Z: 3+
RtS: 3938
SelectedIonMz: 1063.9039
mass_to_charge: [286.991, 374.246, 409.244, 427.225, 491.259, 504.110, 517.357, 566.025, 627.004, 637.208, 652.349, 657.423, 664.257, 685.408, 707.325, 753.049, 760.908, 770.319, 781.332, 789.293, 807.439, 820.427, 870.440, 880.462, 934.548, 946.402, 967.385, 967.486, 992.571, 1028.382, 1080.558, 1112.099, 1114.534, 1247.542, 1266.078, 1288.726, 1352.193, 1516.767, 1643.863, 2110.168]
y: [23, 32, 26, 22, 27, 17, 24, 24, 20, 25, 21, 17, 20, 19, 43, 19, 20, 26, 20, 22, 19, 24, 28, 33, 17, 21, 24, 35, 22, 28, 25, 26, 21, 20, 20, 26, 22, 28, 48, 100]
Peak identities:
707.325 y7
967.486 y9
1080.558 y10
760.908 y14(2+)
1352.193 y26(2+)
374.246 b3
2110.168 b20
652.349 y12-H2O(2+)
Likeliest peptide: IIFLGTGIDDQIANVVQAQLLFLESADASK - 0.60
Measured neutral mass: 3188.690 Da

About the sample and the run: Source organism: Flavobacterium johnsoniae. Protease used: trypsin. These spectra were measured on timsTOF Pro.